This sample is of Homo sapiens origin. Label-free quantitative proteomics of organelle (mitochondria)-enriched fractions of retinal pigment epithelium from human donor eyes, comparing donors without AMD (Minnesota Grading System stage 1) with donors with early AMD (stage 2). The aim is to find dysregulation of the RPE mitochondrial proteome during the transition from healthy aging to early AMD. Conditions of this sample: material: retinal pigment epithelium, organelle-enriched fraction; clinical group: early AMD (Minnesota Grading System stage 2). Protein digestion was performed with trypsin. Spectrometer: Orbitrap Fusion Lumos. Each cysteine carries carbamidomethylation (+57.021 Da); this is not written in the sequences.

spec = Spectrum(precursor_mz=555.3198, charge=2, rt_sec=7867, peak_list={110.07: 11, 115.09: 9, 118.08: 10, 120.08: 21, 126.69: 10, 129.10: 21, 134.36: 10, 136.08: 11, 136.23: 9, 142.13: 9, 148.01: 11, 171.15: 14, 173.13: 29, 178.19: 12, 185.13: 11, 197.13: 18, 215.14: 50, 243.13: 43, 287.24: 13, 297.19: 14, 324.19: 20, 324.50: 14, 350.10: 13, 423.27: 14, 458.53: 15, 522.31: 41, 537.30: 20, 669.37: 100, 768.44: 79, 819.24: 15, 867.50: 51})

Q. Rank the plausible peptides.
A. ELVVFFSLR (99%)

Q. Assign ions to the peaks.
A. 669.37 = y5 | 768.44 = y6 | 867.50 = y7 | 215.14 = a2 | 243.13 = b2 | 522.31 = y4 | 120.08 = F immonium | 324.19 = b3-H2O